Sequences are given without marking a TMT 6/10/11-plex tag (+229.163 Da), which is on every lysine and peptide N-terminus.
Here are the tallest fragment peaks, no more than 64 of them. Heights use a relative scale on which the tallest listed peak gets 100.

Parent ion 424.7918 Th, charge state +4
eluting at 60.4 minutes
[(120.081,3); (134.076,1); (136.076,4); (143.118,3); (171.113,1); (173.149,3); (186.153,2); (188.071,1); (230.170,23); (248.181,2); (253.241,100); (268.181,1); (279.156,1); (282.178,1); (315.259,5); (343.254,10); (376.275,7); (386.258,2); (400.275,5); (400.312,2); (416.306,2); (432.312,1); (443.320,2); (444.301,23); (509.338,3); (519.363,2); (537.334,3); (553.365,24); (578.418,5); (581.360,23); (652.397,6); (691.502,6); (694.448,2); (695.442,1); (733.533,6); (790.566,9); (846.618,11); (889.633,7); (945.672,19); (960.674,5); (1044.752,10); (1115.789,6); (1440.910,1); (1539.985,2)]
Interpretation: ITHAVVIKK, probability 0.99
Chemical formula: C71[13C]12H145N16[15N]3O17; Theoretical neutral mass: 1695.1379 Da; Precursor error: +0.1 ppm; Cleavages seen: 7 of 8; Observed mass: 1695.138 Da
Fragment annotation: 143.118 is AV-CO internal, 171.113 is AV internal, 230.170 is intact tag, 282.178 is b(3)-H2O(2+), 315.259 is a(1), 343.254 is b(1), 376.275 is y(1), 416.306 is a(2), 444.301 is b(2), 553.365 is a(3), 581.360 is b(3), 652.397 is b(4), 733.533 is y(2), 846.618 is y(3), 1044.752 is y(5), 1115.789 is y(6)

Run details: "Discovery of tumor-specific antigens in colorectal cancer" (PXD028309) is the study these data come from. The biological material was derived from Homo sapiens. Sample conditions: material: colon tissue (tumor and matched normal adjacent tissue); clinical group: colorectal cancer patient; extract: MHC class I immunoprecipitation (W6/32); tmt channels: normal adjacent tissue (126) and tumor (127N). Digestion: trypsin. Data acquired on Orbitrap Exploris 480.